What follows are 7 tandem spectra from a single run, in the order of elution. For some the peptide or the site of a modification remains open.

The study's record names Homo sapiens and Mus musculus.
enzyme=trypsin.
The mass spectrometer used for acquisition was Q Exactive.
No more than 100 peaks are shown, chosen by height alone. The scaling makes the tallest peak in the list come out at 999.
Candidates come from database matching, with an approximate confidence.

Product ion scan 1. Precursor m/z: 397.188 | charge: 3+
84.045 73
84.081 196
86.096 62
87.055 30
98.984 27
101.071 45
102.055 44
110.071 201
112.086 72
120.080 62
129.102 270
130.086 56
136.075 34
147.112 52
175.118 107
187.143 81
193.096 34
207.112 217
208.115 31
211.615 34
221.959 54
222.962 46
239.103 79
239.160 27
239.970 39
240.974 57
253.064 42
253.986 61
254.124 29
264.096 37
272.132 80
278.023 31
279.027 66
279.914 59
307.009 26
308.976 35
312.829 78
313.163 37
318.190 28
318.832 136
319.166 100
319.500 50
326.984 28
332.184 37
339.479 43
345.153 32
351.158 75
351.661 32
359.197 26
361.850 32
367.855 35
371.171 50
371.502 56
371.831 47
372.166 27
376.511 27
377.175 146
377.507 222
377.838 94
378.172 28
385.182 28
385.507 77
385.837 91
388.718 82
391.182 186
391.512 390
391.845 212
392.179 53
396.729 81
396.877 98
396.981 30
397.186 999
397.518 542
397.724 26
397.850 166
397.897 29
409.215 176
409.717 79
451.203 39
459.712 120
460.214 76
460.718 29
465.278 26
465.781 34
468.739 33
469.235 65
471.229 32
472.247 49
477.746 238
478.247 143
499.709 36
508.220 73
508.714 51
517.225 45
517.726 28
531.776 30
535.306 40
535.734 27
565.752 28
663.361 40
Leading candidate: not identified
Precursor neutral mass: 1188.542 Da

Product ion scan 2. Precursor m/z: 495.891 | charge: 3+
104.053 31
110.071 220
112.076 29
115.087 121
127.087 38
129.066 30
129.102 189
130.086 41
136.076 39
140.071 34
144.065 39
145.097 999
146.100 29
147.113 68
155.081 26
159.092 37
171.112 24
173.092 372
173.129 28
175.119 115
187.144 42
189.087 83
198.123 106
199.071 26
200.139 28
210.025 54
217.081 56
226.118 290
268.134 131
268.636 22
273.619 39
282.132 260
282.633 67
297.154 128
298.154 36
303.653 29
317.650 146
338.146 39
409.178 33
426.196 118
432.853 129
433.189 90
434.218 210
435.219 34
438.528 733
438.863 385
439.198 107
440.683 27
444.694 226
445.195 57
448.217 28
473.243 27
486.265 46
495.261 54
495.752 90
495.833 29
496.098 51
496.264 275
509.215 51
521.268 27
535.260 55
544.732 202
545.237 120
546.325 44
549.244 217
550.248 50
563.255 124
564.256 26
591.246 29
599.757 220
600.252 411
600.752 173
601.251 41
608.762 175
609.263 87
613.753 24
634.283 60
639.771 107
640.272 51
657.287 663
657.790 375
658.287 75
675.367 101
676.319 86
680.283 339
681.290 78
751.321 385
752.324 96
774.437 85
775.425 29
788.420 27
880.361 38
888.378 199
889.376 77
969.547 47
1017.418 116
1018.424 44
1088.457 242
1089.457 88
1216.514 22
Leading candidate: TAPQAEHAMDC(cam)VR
ID confidence: 0.99
Formula: C59H96N20O21S2
Precursor neutral mass: 1484.651 Da
Termini: one end was not made by the enzyme
Residues the ladder does not order: T1-A2, C11-V12
Annotation: 175.119 y1, 434.218 y3, 549.244 y4, 680.283 y5, 751.321 y6, 888.378 y7, 444.694 y7(2+), 1017.418 y8, 509.215 y8(2+), 1088.457 y9, 544.732 y9(2+), 1216.514 y10, 608.762 y10(2+), 657.287 y11(2+), 438.528 y11(3+), 173.092 b2, 599.757 y10-H2O(2+), 600.252 y10-NH3(2+), 155.081 b2-H2O, 145.097 a2, 198.123 int(PQ-CO), 226.118 int(PQ), 297.154 int(APQ), 338.146 int(AEH), 426.196 int(PQAE), 563.255 int(PQAEH), 104.053 M immonium, 110.071 H immonium, 146.100 a2+i, 435.219 y3+i, 438.863 y11(3+)+i, 439.198 y11(3+)+2i, 445.195 y7(2+)+i, 545.237 y9(2+)+i, 550.248 y4+i, 564.256 int(PQAEH)+i, 600.752 y10-NH3(2+)+i, 601.251 y10-NH3(2+)+2i, 609.263 y10(2+)+i, 657.790 y11(2+)+i, 658.287 y11(2+)+2i, 681.290 y5+i, 752.324 y6+i, 889.376 y7+i, 1018.424 y8+i, 1089.457 y9+i

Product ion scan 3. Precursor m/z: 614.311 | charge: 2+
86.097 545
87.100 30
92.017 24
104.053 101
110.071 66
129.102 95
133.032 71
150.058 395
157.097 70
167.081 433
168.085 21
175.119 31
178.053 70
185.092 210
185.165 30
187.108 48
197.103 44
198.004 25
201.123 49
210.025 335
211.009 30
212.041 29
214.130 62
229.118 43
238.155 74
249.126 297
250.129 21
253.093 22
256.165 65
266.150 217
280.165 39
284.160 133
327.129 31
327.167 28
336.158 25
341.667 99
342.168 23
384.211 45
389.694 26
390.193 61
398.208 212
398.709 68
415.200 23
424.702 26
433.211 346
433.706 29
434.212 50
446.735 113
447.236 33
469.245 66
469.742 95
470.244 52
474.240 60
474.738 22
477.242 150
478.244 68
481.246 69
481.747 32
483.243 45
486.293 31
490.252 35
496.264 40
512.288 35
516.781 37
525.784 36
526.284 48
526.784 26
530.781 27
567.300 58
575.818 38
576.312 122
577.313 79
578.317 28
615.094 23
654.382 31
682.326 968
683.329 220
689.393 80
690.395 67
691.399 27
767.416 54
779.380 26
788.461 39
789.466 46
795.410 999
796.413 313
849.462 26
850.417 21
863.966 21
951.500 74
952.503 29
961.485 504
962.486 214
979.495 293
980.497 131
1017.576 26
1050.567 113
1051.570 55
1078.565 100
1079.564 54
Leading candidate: GRPNAADLPSVM
ID confidence: 0.99
Formula: C51H86N16O17S
Precursor neutral mass: 1226.607 Da
Termini: one end was not made by the enzyme
Residues the ladder does not order: G1-R2, P3-A5
Annotation: 150.058 y1, 249.126 y2, 336.158 y3, 433.211 y4, 214.130 b2, 496.264 b5, 567.300 b6, 682.326 b7, 341.667 b7(2+), 795.410 b8, 398.208 b8(2+), 446.735 b9(2+), 979.495 b10, 490.252 b10(2+), 1078.565 b11, 415.200 y4-H2O, 197.103 b2-NH3, 389.694 b8-NH3(2+), 961.485 b10-H2O, 481.246 b10-H2O(2+), 530.781 b11-H2O(2+), 767.416 a8, 951.500 a10, 1050.567 a11, 157.097 int(PS-CO), 167.081 int(PS-H2O), 185.092 int(PS), 187.108 int(SV), 201.123 int(DL-CO), 229.118 int(DL), 266.150 int(PSV-H2O), 284.160 int(PSV), 86.097 L/I immonium, 104.053 M immonium, 87.100 L/I immonium+i, 168.085 int(PS-H2O)+i, 250.129 y2+i, 342.168 b7(2+)+i, 398.709 b8(2+)+i, 434.212 y4+i, 447.236 b9(2+)+i, 481.747 b10-H2O(2+)+i, 683.329 b7+i, 796.413 b8+i, 952.503 a10+i, 962.486 b10-H2O+i, 980.497 b10+i, 1051.570 a11+i, 1079.564 b11+i

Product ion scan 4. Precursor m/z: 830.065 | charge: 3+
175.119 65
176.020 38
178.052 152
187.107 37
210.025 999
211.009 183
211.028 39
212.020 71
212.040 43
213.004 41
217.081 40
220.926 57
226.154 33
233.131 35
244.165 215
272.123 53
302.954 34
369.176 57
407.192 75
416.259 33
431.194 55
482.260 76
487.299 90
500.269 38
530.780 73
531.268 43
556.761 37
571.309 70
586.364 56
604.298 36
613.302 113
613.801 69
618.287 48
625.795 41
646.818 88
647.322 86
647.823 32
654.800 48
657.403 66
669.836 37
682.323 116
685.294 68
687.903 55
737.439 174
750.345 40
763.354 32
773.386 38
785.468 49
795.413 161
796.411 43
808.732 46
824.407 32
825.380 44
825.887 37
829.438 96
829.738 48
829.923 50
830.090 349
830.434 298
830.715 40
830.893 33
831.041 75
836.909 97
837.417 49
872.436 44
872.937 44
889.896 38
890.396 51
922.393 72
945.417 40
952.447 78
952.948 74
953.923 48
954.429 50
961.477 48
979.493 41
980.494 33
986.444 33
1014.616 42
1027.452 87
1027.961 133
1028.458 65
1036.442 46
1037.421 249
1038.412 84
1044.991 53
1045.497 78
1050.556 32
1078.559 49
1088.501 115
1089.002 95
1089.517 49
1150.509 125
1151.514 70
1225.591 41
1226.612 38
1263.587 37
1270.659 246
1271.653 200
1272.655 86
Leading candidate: GRPNAADLPSVM(ox)LLN(deam)GDC(cam)SENLK
ID confidence: 0.90
Formula: C102H170N30O38S2
Precursor neutral mass: 2487.173 Da
Residues the ladder does not order: G1-D7, P9-S10, G16-D17, C18-K23
Annotation: 750.345 y6, 922.393 y8, 1037.421 y9, 1150.509 y10, 1263.587 y11, 682.323 b7, 795.413 b8, 979.493 b10, 1078.559 b11, 1225.591 b12, 613.302 b12(2+), 669.836 b13(2+), 952.447 y17-H2O(2+), 961.477 b10-H2O, 530.780 b11-H2O(2+), 531.268 b11-NH3(2+), 604.298 b12-H2O(2+), 808.732 precursor-CH4SO(3+), 431.194 int(PSVM(ox)), 613.801 b12(2+)+i, 796.411 b8+i, 952.948 y17-H2O(2+)+i, 980.494 b10+i, 1151.514 y10+i

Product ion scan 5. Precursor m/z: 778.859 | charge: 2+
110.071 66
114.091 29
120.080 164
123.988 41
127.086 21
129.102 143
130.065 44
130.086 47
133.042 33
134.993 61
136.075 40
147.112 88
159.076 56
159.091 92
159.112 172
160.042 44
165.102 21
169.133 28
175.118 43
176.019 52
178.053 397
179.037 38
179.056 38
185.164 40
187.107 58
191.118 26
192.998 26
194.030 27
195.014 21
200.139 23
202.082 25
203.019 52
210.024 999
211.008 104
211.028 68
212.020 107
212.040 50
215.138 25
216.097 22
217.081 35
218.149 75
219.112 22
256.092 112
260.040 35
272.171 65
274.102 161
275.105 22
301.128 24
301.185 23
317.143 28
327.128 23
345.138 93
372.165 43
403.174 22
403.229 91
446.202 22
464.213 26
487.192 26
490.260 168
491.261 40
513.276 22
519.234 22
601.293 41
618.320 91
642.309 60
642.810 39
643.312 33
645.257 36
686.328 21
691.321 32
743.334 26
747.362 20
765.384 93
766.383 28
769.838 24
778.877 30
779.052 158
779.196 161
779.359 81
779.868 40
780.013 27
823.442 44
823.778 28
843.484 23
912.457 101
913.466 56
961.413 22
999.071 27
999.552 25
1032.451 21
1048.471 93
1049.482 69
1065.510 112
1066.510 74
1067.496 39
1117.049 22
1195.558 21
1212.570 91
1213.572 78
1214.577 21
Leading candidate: ASDAFH(ox)FFQSGQAK
ID confidence: 0.90
Formula: C70H97N19O22
Precursor neutral mass: 1555.703 Da
Residues the ladder does not order: G11-Q12
Annotation: 147.112 y1, 218.149 y2, 403.229 y4, 490.260 y5, 618.320 y6, 765.384 y7, 912.457 y8, 1065.510 y9, 1212.570 y10, 642.309 y11(2+), 743.334 y13(2+), 159.076 b2, 274.102 b3, 345.138 b4, 645.257 b6, 129.102 y1-H2O, 130.086 y1-NH3, 200.139 y2-H2O, 601.293 y6-NH3, 1048.471 y9-NH3, 1195.558 y10-NH3, 256.092 b3-H2O, 327.128 b4-H2O, 317.143 a4, 372.165 int(AFH(ox)), 487.192 int(DAFH(ox)), 519.234 int(AFH(ox)F), 110.071 H immonium, 120.080 F immonium, 275.105 b3+i, 491.261 y5+i, 642.810 y11(2+)+i, 643.312 y11(2+)+2i, 766.383 y7+i, 913.466 y8+i, 1049.482 y9-NH3+i, 1066.510 y9+i, 1213.572 y10+i, 1214.577 y10+2i

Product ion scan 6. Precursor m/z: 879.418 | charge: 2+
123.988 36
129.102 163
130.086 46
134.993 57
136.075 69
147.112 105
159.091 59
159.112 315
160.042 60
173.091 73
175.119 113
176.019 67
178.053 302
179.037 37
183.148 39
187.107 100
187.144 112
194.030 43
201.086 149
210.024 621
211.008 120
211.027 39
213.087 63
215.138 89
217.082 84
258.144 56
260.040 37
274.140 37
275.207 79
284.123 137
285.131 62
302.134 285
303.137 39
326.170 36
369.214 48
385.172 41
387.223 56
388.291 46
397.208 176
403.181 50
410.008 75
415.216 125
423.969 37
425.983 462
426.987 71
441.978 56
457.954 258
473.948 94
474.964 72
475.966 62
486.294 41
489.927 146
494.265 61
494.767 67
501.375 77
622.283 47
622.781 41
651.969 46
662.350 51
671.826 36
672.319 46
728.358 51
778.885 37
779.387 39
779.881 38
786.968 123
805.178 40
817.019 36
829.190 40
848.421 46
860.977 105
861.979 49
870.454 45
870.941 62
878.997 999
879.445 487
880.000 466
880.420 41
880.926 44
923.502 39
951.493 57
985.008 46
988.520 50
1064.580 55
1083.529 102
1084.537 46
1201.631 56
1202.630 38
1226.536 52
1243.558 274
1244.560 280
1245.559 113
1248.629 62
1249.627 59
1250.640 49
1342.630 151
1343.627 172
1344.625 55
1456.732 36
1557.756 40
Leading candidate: AETLVC(cam)C(cam)C(cam)FDLLKK selected as M+1
ID confidence: 0.90
Formula: C75H125N19O23S3
Precursor neutral mass: 1756.821 Da (M+1 peak)
Residues the ladder does not order: A1-E2, C8-D10
Annotation: 147.112 y1, 275.207 y2, 388.291 y3, 501.375 y4, 923.502 y7, 1083.529 y8, 1243.558 y9, 622.283 y9(2+), 1342.630 y10, 728.358 y11(2+), 778.885 y12(2+), 201.086 b2, 302.134 b3, 415.216 b4, 129.102 y1-H2O, 130.086 y1-NH3, 1226.536 y9-NH3, 284.123 b3-H2O, 397.208 b4-H2O, 173.091 a2, 274.140 a3, 387.223 a4, 303.137 b3+i, 622.781 y9(2+)+i, 779.387 y12(2+)+i, 779.881 y12(2+)+2i, 1084.537 y8+i, 1244.560 y9+i, 1245.559 y9+2i, 1343.627 y10+i, 1344.625 y10+2i

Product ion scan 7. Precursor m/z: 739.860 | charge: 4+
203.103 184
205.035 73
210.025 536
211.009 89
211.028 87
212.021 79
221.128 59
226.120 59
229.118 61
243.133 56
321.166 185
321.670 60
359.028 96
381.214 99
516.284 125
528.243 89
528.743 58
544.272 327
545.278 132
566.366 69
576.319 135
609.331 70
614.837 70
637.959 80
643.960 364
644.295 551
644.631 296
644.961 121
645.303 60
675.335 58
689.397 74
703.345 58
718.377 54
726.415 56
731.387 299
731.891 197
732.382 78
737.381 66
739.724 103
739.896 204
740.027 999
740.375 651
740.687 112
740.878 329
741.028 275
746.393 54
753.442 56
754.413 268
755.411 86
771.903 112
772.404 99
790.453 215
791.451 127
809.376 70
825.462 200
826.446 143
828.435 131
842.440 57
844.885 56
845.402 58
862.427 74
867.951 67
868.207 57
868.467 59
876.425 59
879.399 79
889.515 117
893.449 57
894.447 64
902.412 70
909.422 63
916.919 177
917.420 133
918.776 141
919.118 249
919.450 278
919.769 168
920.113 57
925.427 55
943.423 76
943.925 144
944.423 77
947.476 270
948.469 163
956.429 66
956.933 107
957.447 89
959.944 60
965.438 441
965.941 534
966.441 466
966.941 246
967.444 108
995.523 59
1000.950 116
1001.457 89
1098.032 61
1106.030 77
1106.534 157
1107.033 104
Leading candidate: TTPPSVYPLAPGSAAQTNS(ph)M(ox)VTLGC(cam)LVK
ID confidence: 0.55
Alternatives: TTPPSVYPLAPGSAAQT(ph)NSM(ox)VTLGC(cam)LVK (confidence 0.20)
The fragments leave the site open.
Precursor neutral mass: 2955.411 Da
Annotation (top candidate): 576.319 y5, 689.397 y6, 790.453 y7, 889.515 y8, 809.376 y14(2+), 844.885 y15(2+), 916.919 y17(2+), 965.438 y18(2+), 1000.950 y19(2+), 1106.030 y21(2+), 203.103 b2, 879.399 y16-H2O(2+), 956.429 y18-H2O(2+), 956.933 y18-NH3(2+), 791.451 y7+i, 917.420 y17(2+)+i, 965.941 y18(2+)+i, 966.441 y18(2+)+2i, 966.941 y18(2+)+3i, 1001.457 y19(2+)+i, 1106.534 y21(2+)+i, 1107.033 y21(2+)+2i